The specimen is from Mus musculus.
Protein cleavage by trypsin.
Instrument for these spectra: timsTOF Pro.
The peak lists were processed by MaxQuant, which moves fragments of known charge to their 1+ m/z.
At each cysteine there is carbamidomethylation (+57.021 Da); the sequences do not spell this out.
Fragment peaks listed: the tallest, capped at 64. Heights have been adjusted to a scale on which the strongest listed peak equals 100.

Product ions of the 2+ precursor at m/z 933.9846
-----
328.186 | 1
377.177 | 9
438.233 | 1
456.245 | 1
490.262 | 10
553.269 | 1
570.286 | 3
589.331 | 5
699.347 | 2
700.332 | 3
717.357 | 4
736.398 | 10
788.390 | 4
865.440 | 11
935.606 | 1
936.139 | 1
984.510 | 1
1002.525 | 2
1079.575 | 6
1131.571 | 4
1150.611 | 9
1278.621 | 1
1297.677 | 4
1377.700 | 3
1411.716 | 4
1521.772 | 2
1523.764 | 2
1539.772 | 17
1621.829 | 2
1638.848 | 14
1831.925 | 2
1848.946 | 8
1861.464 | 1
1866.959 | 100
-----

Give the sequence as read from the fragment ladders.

For precursor m/z 933.9846 and charge 2+: neutral mass 1865.955 Da.

Reading from the C-terminal end, the y series starts at water plus a proton (19.018):
y? 377.177: +358.159 = a gap that this step does not resolve
y? 490.262: +113.085 = L/I
y? 589.331: +99.069 = V
y? 736.398: +147.067 = F
y? 865.440: +129.042 = E
y? 1079.575: +214.135 = possibly L/I + T (order not shown)
y? 1150.611: +71.036 = A
y? 1297.677: +147.066 = F
y? 1411.716: +114.039 = N
y? 1539.772: +128.056 = Q
y? 1638.848: +99.076 = V
Between the last y ion and the whole peptide (MH+): 228.11 = possibly D + L/I, or E + V (order not shown)

b series | from N-terminus | start H+ (1.007):
b? 328.186: +327.179 = a gap that this step does not resolve
b? 456.245: +128.059 = Q
b? 570.286: +114.041 = N
b? 717.357: +147.071 = F
b? 788.390: +71.033 = A
b? 1002.525: +214.135 = possibly L/I + T (order not shown)
b? 1131.571: +129.046 = E
b? 1278.621: +147.050 = F
b? 1377.700: +99.079 = V

Putting the steps together: [gap 228.11]VQNFA[gap 214.135]EFVL[gap 358.159]. This is not a full sequence. Any L could be I.

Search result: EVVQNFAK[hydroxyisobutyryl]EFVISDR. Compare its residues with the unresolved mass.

- EV: calculated 228.111, observed 228.11
- K[hydroxyisobutyryl]: calculated 214.132, observed 214.135
- SDR: calculated 358.160, observed 358.159
Its calculated mass is 1865.952 Da, and the precursor gives 1865.955.

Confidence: 0.90
Ions assigned: 328.186 is b3+ | 377.177 is y3+ | 438.233 is b4-H2O+ | 456.245 is b4+ | 490.262 is y4+ | 570.286 is b5+ | 589.331 is y5+ | 699.347 is b6-H2O+ | 700.332 is b6-NH3+ | 717.357 is b6+ | 736.398 is y6+ | 788.390 is b7+ | 865.440 is y7+ | 984.510 is b8-H2O+ | 1002.525 is b8+ | 1079.575 is y8+ | 1131.571 is b9+ | 1150.611 is y9+ | 1278.621 is b10+ | 1297.677 is y10+ | 1377.700 is b11+ | 1411.716 is y11+ | 1521.772 is y12-H2O+ | 1539.772 is y12+ | 1621.829 is y13-NH3+ | 1638.848 is y13+ | 1866.959 is precursor+